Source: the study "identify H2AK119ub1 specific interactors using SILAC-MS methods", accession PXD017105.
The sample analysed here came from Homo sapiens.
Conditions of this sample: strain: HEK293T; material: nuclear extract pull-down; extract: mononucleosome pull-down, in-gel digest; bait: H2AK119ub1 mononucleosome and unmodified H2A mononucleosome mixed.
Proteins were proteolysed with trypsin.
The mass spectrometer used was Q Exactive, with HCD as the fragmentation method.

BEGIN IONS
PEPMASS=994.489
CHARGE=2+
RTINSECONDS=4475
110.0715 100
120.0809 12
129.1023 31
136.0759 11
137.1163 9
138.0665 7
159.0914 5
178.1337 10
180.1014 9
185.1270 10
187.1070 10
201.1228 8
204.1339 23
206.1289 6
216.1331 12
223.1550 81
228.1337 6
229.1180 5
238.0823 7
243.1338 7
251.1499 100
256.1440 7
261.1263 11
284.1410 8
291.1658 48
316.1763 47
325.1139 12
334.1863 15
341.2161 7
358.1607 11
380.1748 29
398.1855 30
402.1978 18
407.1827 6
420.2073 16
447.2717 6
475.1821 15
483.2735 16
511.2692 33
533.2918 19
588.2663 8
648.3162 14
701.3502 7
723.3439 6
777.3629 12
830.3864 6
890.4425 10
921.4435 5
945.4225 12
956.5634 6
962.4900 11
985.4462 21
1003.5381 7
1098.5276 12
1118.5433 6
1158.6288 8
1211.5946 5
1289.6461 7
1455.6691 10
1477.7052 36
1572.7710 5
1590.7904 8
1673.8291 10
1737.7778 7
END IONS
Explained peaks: 204.13 -> y1 +K[Carbamidomethyl], 291.17 -> y2 +S, 420.21 -> y3 +E, 533.29 -> y4 +I, 648.32 -> y5 +D, 777.36 -> y6 +E, 890.44 -> y7 +L, 1003.54 -> y8 +L, 1118.54 -> y9 +D, 1477.71 -> y12 +PDF, 1590.79 -> y13 +L, 251.15 -> b2 +HL, 398.19 -> b3 +M[Oxidation], 511.27 -> b4 +L, 723.34 -> b6 +PD, 985.45 -> b8 +FD, 1098.53 -> b9 +L, 1211.59 -> b10 +L, 1455.67 -> b12 +ED, 187.11 -> y1-NH3, 402.20 -> y3-H2O, 1572.77 -> y13-H2O, 1673.83 -> y14-CH4SO, 334.19 -> b3-CH4SO, 380.17 -> b3-H2O, 447.27 -> b4-CH4SO, 921.44 -> b8-CH4SO, 223.16 -> a2, 483.27 -> a4, 962.49 -> prec-CH4SO(2+), 201.12 -> internal DL-CO, 229.12 -> internal DL, 243.13 -> internal LE, 261.13 -> internal LM[Oxidation], 358.16 -> internal LED, 475.18 -> internal PDFD, 588.27 -> internal PDFDL, 701.35 -> internal PDFDLL, 110.07 -> imm. H, 120.08 -> imm. F
Matches:
1. HLM[Oxidation]LPDFDLLEDIESK[Carbamidomethyl] (likely)